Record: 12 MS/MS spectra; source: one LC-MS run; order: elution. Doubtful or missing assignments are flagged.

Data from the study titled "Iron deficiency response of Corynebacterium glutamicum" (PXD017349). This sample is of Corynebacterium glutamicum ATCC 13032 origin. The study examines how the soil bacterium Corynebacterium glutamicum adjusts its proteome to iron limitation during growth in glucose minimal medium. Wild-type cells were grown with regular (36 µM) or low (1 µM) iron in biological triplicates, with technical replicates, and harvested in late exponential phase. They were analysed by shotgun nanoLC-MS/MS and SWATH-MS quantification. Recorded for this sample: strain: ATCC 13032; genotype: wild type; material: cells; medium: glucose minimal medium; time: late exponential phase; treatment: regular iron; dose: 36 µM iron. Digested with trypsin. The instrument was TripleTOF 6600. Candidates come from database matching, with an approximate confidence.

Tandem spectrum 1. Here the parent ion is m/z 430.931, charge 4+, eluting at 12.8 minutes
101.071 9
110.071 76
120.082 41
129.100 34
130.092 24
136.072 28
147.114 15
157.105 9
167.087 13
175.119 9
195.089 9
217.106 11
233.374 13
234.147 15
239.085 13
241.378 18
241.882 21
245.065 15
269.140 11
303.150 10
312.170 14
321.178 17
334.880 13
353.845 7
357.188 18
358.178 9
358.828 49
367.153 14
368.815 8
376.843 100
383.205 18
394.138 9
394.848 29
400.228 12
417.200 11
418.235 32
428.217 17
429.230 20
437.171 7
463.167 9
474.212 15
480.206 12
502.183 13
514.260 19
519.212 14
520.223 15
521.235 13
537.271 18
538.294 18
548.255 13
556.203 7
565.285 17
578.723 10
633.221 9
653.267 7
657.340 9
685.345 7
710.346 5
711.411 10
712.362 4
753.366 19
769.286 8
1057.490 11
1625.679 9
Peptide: unknown

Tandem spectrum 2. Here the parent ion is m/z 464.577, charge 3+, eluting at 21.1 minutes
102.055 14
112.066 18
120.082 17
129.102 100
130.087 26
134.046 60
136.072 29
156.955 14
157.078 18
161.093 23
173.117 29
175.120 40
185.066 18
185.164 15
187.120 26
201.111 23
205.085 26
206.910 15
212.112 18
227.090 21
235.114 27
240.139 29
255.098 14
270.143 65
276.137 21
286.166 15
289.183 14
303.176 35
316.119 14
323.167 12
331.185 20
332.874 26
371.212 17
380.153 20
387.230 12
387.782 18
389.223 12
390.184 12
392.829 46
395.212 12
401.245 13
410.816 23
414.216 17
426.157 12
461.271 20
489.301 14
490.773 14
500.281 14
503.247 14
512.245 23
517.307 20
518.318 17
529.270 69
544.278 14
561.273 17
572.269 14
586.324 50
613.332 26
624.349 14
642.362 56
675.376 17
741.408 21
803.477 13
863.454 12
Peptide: KQFIKQDAEVAD
Estimated probability: 60%
Other possibilities: n/a
Peak assignments: imm(E) (102.055); imm(F) (120.082); y1 (134.046); y2 (205.085); b2-NH3 (240.139); b6^2 (387.230); b4-NH3 (500.281); b4 (517.307)

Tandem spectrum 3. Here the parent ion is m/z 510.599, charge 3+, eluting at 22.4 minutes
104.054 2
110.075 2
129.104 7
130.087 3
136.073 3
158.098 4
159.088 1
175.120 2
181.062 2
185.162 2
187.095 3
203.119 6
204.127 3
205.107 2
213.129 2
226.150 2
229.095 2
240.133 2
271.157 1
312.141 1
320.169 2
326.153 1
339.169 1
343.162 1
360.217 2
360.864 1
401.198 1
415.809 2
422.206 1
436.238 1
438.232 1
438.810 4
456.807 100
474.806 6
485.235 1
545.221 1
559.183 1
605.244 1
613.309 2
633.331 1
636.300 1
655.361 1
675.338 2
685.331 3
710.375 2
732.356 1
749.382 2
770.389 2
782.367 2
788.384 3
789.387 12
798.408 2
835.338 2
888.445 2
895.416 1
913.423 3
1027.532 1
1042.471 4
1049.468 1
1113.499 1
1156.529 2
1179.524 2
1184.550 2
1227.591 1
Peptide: unknown

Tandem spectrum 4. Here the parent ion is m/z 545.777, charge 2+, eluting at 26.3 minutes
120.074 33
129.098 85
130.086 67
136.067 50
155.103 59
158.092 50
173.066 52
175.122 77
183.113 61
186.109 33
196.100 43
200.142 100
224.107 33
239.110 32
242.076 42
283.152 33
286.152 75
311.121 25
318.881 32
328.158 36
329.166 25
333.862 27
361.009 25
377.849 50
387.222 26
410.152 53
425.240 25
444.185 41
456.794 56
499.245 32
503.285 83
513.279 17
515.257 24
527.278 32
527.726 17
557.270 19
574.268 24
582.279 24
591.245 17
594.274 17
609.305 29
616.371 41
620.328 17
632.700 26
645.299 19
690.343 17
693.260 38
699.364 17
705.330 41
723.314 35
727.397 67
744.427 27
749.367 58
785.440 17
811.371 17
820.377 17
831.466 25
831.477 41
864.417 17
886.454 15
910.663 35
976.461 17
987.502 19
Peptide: DGSSQLSIGAR
Estimated probability: 90%
Other possibilities: n/a
Peak assignments: y1-NH3 (158.092); y1 (175.122); b3-H2O (242.076); y3-NH3 (286.152); y5 (503.285); y6 (616.371); y7-NH3 (727.397); y7 (744.427); y8 (831.466)

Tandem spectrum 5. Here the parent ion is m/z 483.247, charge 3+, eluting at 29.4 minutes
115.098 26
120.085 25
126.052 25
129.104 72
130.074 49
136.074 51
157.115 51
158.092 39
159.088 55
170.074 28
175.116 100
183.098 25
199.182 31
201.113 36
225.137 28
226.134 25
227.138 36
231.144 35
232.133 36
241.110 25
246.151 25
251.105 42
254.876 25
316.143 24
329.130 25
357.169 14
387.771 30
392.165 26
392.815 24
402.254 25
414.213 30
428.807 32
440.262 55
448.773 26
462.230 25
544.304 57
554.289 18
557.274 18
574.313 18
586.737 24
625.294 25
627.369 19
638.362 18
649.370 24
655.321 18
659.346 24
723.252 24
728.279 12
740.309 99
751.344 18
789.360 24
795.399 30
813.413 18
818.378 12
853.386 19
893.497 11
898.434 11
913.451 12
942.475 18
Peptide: no reliable match

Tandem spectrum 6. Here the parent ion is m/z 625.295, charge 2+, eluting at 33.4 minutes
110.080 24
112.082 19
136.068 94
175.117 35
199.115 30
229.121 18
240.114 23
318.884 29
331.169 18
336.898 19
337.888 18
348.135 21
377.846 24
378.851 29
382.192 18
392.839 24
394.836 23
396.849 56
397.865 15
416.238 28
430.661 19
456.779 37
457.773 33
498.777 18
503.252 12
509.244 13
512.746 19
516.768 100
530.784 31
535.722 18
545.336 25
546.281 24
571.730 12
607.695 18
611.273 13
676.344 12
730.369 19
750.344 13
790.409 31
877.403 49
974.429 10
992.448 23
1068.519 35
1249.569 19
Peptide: GSIDSGGMEQLR
Estimated probability: 80%
Other possibilities: n/a
Peak assignments: y1 (175.117); y5 (676.344); y8 (877.403); y9-H2O (974.429); y9 (992.448)

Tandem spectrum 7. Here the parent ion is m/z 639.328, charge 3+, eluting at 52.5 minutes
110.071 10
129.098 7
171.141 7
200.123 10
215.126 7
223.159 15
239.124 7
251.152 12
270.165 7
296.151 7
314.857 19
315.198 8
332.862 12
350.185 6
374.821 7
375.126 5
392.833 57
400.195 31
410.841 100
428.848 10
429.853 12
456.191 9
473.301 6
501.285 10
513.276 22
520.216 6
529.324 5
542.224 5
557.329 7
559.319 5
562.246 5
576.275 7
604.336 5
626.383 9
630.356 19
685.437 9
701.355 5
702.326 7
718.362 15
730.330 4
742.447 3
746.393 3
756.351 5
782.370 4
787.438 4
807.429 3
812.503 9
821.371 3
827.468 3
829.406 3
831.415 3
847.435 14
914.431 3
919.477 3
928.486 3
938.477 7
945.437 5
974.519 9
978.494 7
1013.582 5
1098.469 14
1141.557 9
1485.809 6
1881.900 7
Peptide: YVHIIADGSIENSGDVVK
Estimated probability: 60%
Other possibilities: n/a
Peak assignments: imm(H) (110.071); b3 (400.195); b4 (513.276); y6 (604.336); y7-NH3 (701.355); y7 (718.362); y8-H2O (829.406); b9-H2O (938.477)

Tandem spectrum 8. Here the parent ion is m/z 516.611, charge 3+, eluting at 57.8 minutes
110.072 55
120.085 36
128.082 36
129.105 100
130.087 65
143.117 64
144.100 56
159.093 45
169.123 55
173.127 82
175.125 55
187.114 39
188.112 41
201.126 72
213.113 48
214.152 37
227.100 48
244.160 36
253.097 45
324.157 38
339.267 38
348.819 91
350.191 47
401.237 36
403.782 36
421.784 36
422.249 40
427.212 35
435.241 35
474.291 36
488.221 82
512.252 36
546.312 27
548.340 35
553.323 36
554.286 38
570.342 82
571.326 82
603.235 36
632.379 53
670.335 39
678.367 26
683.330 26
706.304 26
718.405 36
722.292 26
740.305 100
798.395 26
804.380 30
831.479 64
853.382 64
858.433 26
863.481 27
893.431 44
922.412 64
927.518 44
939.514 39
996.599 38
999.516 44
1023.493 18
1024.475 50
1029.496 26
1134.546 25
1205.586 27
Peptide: no confident match

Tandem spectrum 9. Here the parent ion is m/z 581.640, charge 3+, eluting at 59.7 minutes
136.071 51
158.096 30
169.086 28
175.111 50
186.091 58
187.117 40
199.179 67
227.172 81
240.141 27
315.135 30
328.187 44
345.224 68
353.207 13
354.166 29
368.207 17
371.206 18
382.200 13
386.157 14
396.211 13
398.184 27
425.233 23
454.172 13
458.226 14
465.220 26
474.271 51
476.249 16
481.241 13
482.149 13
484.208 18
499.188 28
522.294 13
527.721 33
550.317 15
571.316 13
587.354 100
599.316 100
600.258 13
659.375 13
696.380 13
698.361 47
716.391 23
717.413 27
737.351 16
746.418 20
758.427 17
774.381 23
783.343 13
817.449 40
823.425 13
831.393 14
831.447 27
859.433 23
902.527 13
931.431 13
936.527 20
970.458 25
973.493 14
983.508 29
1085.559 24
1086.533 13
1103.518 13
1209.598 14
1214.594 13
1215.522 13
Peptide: LIANVENGNTELEGLR via the M+1 peak
Estimated probability: 90%
Other possibilities: n/a
Peak assignments: a2 (199.179); b2 (227.172); y3 (345.224); internal-NTEL (458.226); y4 (474.271); y5 (587.354); y6 (716.391); y7 (817.449)

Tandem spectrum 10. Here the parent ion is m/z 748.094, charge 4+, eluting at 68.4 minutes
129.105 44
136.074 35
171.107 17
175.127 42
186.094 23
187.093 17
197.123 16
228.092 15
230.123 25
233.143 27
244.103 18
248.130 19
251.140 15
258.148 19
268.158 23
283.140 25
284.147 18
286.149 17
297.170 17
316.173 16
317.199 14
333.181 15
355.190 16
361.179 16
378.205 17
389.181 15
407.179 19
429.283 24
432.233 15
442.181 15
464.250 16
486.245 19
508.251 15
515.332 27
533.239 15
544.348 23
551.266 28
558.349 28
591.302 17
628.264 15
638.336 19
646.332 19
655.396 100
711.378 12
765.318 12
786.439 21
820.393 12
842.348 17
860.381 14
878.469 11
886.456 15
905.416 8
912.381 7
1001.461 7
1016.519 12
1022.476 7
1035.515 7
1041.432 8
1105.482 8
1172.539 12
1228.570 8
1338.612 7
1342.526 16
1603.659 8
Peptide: not identified

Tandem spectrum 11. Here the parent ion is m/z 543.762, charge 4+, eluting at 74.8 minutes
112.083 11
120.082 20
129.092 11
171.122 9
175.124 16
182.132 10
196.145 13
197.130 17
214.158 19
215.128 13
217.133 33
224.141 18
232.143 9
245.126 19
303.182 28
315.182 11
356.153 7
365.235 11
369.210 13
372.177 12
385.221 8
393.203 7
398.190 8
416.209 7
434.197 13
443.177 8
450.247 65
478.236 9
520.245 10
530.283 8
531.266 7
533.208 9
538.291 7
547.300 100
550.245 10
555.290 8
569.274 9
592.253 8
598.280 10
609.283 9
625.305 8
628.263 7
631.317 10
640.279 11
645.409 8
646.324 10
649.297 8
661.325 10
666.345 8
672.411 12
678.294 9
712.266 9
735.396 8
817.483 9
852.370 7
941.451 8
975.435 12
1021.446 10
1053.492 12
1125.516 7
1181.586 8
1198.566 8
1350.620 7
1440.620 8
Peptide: no reliable match

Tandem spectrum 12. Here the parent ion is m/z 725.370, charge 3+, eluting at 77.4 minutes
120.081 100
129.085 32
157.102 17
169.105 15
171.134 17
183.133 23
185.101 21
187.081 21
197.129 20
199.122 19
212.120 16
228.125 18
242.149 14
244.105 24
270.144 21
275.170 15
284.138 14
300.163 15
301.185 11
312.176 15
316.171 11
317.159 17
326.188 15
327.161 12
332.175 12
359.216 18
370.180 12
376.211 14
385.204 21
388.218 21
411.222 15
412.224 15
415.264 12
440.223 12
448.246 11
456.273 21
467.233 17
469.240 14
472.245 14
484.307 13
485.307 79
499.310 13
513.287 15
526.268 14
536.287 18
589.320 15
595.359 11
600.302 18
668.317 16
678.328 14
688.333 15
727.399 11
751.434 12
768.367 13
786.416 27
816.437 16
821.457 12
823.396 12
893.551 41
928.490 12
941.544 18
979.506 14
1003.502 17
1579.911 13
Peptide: VSDAVGADAVVFAGESVDPLGAK
Estimated probability: 50%
Other possibilities: n/a
Peak assignments: imm(F) (120.081); internal-LGA (242.149); y3 (275.170); y8-NH3^2 (385.204); b5 (472.245); y5 (485.307); b7 (600.302); b9-H2O (768.367); y20-NH3^2 (928.490)